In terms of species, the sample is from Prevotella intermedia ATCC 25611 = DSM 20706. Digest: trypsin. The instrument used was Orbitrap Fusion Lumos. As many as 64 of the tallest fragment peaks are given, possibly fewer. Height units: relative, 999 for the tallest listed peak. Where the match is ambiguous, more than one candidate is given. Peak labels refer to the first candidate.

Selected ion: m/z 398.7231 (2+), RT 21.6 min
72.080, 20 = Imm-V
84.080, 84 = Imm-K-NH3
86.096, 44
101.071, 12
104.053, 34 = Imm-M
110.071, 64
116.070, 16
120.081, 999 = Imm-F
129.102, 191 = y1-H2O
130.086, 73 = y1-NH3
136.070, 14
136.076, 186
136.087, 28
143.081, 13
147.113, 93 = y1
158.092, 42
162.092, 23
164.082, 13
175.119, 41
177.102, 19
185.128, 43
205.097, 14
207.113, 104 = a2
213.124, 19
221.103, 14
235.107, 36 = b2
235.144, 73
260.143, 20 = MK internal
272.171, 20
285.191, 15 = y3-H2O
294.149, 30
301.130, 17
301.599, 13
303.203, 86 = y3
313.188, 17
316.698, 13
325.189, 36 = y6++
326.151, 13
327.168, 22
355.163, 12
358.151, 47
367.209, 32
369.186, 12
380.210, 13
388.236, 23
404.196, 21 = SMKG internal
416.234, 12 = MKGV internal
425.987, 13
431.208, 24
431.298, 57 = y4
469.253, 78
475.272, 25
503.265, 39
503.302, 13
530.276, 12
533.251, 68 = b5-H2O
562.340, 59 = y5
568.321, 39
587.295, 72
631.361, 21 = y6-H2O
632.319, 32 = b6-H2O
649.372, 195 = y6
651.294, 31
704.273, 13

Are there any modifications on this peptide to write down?
No reportable modification.

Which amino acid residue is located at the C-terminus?
That is lysine (K).

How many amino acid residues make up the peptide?
It contains 7 residues.

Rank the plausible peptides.
FSMKGVK, probability 0.98

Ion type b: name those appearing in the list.
b2.

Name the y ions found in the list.
y1, y3, y4, y5 and y6.

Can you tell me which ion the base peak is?
It is Imm-F at m/z 120.081: the immonium ion of phenylalanine.